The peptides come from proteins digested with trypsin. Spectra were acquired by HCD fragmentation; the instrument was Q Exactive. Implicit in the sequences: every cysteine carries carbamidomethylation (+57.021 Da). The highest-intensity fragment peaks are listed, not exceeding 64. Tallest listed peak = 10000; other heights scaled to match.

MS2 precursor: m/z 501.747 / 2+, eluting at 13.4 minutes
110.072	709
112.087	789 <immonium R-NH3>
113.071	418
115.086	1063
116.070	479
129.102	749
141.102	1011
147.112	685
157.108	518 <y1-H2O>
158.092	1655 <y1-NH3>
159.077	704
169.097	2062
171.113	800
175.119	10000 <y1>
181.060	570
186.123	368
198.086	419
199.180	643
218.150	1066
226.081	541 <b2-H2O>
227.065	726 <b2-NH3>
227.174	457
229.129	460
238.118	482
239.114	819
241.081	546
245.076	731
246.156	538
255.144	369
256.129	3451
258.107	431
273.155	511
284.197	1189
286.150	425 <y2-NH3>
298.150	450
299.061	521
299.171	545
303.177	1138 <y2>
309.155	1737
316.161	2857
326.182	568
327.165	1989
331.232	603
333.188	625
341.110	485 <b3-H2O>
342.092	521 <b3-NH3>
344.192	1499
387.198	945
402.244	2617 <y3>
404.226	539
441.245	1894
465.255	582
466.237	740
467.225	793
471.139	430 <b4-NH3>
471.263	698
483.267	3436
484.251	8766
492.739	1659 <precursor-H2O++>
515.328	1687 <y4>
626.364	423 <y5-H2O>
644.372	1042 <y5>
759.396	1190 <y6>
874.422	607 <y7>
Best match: QDDEIVQR
Confidence: 99%
PTMs: none; Chemical formula: C40H67N13O17; Theoretical neutral mass: 1001.4778 Da; Intensity explained: 34%; Cleavages seen: 7 of 7; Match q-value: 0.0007; Observed mass: 1001.479 Da; Residues the ladder does not order: none